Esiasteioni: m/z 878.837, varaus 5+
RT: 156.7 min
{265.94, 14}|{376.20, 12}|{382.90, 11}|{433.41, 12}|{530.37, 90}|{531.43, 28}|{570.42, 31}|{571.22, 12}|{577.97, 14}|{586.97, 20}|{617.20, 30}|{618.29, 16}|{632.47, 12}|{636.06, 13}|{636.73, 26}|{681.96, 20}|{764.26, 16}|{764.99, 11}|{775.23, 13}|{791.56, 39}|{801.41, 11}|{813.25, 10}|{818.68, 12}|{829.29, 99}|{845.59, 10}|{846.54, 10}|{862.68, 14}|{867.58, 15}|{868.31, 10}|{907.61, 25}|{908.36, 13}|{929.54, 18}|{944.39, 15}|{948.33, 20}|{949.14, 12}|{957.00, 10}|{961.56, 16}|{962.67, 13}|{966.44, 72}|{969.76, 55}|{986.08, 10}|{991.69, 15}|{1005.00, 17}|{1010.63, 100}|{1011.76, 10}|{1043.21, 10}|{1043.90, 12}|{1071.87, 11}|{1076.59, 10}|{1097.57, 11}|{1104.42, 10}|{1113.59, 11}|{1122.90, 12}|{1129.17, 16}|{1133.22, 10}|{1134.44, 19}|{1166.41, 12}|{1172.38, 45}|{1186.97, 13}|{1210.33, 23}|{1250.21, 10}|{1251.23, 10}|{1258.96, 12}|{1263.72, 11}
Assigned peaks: 1010.63 = y27³⁺, 530.37 = y3, 570.42 = b3, 617.20 = y4, 531.43 = y3 isotope, 948.33 = y25³⁺, 764.26 = y5, 433.41 = y2, 376.20 = y1, 571.22 = b3 isotope, 818.68 = y21³⁺, 382.90 = y5²⁺, 1263.72 = b9
Peptide matches: {"[+229.1629]-QLVANGC[+57.0215]MC[+57.0215]VGEGSNMGC[+57.0215]TPEAIEVLQHAGLLFSPGK[+229.1629]": 0.90}
Mods: a TMT 6/10/11-plex tag on the N-terminus, carbamidomethylation on C7, carbamidomethylation on C9, carbamidomethylation on C18 and a TMT 6/10/11-plex tag on K37 | Cleavages seen: 10 of 36 | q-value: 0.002 | Neutral mass: 4389.149 Da

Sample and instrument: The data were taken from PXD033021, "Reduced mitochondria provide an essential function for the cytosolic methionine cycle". Species of origin: Paratrimastix pyriformis. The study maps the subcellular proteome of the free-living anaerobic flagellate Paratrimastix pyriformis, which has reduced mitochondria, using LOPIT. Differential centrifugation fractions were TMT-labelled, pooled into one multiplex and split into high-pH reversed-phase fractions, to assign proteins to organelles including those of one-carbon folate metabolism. The sample: material: cells; tmt channels: differential centrifugation subcellular fractions (LOPIT). The protein sample was treated with trypsin for digestion. These are CID spectra acquired on Orbitrap Fusion. Fragment m/z values are accurate only to about 0.5.